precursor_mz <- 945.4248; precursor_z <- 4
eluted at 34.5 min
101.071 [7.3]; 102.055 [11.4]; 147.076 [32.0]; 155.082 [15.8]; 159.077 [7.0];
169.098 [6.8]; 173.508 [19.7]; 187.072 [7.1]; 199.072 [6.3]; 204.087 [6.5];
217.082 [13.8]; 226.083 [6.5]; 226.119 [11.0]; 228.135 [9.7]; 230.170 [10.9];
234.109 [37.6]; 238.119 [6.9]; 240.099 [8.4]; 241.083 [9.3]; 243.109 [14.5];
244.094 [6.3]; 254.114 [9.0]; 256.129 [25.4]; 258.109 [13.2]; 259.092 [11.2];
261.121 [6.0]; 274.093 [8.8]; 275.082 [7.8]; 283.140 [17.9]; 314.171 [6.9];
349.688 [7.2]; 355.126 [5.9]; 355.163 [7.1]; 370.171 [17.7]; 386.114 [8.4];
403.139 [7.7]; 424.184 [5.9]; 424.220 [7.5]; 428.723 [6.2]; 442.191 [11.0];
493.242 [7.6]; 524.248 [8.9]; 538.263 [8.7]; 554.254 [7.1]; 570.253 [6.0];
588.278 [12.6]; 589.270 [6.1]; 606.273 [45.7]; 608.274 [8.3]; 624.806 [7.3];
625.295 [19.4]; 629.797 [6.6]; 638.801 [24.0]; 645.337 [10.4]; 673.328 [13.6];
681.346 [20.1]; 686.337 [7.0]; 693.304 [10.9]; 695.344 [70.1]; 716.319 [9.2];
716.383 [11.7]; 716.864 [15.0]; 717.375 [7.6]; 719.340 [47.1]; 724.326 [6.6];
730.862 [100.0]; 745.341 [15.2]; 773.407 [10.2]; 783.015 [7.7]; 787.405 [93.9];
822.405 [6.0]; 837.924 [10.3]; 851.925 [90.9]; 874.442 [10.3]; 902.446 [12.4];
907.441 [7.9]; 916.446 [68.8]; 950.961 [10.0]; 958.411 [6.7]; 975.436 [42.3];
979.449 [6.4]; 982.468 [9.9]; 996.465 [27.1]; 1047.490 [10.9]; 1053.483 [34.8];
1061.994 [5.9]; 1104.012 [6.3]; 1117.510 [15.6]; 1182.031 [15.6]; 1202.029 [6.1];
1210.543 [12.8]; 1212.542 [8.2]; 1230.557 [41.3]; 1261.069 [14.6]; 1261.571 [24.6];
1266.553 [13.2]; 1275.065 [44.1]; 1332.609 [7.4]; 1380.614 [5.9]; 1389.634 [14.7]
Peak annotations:
147.076  y1
234.109  y2
606.273  y6
693.304  y7
975.436  y10
1230.557  y13
719.340  b5
1047.490  b8
524.248  b8++
588.278  b9++
638.801  b10++
695.344  b11++
730.862  b12++
787.405  b13++
851.925  b14++
916.446  b15++
996.465  b16++
1053.483  b17++
1117.510  b18++
1182.031  b19++
1210.543  b20++
1275.065  b21++
217.082  y2-NH3
958.411  y10-NH3
1212.542  y13-H2O
629.797  b10-H2O++
686.337  b11-H2O++
907.441  b15-H2O++
1202.029  b20-NH3++
1266.553  b21-NH3++
155.082  internal PG
159.077  internal GT
169.098  internal PA
187.072  internal EG
238.119  internal PGT-H2O
240.099  internal QE-H2O
241.083  internal EE-H2O
243.109  internal NQ
244.094  internal DQ
256.129  internal PGT
258.109  internal QE
259.092  internal EE
275.082  internal C[Carbamidomethyl]N
283.140  internal PAN
314.171  internal ALE
370.171  internal PANS
403.139  internal C[Carbamidomethyl]NQ
424.220  internal PGTPA
538.263  internal PGTPAN
554.254  internal PANSPS
101.071  imm Q
102.055  imm E
230.170  whole tag
Possible peptides: {"[TMT6plex]-GSETDGRDQTIALEEC[Carbamidomethyl]NQEGEPGTPANSPSSTSQ": 0.99}
Molecular formula: C147[13C]4H241N44[15N]O66S | Calculated mass: 3777.6711 Da | Bond coverage: 20 of 33 | Source protein: Immunoglobulin superfamily member 1 (IGSF1, Q8N6C5) | Protein's organism: Homo sapiens | Peptide ends: one end was not made by the enzyme | Order not fixed by the main ion series: G1-D5, G6-D8, P22-T24, P25-N27, P29-T32

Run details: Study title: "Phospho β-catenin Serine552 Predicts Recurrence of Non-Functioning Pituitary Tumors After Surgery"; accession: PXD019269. The sample was taken from Homo sapiens. Phosphoproteomic comparison of non-functioning pituitary neuroendocrine tumours grouped as non-invasive/non-recurrent, invasive and recurrent, aiming to find phosphorylation markers of recurrence after surgery. Tumour lysates were pooled per subgroup, TMT 4-plex labelled, combined, fractionated into 12 fractions and each fraction run in duplicate. SDS lysis of frozen tumour tissue, pooling per subgroup, trypsin digestion, TMT 4-plex labelling, basic pH RP fractionation into 12 fractions, TiO2 phosphopeptide enrichment; nanoLC-MS/MS on Orbitrap Fusion/Velos, HCD, data-dependent. Sample conditions: material: pituitary tumour tissue; clinical group: non-functioning pituitary tumour; extract: TiO2 phosphopeptide enrichment; tmt channels: non-invasive/non-recurrent (126), invasive (127, 129), recurrent (130); fraction: bRPLC fraction 9. Proteins were subjected to digestion with trypsin. The experiment used HCD for fragmentation.